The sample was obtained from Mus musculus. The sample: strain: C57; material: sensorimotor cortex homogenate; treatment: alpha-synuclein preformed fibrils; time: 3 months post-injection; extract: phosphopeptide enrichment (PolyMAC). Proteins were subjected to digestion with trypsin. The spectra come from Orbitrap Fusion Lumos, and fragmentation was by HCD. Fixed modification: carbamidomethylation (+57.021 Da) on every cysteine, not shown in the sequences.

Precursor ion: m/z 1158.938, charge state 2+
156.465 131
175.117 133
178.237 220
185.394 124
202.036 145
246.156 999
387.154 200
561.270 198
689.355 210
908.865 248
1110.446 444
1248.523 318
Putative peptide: GEAEQS[+79.9663]EEEGEEEDKAEDAR
Chance of being right: 90%
Molecular formula: C86H134N25O48P | Bonds covered: 6 of 19 | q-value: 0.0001 | Source protein: Microtubule-associated protein 1B (Map1b, P14873) | Location: 1008-1027 | Residues the ladder does not order: G1-E4, Q5-E9, G10-D14, A16-D18
Assignments:
156.465 131 ?
175.117 133 y1
178.237 220 ?
185.394 124 ?
202.036 145 ?
246.156 999 y2
387.154 200 b4
561.270 198 y5
689.355 210 y6
908.865 248 ?
1110.446 444 ?
1248.523 318 y11